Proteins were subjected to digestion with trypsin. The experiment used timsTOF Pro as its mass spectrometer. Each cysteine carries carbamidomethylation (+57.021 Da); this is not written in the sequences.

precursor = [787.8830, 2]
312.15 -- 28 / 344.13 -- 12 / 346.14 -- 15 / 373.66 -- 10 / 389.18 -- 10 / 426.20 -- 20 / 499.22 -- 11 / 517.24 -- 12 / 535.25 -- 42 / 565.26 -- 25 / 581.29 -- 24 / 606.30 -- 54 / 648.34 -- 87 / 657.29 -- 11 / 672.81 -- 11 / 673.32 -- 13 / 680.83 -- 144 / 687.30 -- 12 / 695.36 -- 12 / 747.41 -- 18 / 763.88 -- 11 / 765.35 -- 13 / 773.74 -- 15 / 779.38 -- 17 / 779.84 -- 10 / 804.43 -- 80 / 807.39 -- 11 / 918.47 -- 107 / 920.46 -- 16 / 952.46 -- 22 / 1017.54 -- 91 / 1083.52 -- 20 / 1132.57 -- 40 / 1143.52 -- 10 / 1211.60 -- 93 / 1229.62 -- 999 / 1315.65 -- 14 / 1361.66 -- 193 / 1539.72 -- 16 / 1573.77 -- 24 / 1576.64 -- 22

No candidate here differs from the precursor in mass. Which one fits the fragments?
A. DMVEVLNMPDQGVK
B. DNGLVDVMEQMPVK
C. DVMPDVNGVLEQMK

Candidate C, DVMPDVNGVLEQMK.

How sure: 99%
Peak assignments:
| m/z | ion |
|---|---|
| 312.15 | int(PDV) |
| 344.13 | int(MPD) |
| 389.18 | y3-NH3 |
| 426.20 | int(PDVN) |
| 517.24 | y4-H2O |
| 535.25 | y4 |
| 606.30 | y11-H2O(2+) |
| 648.34 | y5 |
| 657.29 | b6 |
| 680.83 | y12(2+) |
| 747.41 | y6 |
| 804.43 | y7 |
| 918.47 | y8 |
| 1017.54 | y9 |
| 1132.57 | y10 |
| 1211.60 | y11-H2O |
| 1229.62 | y11 |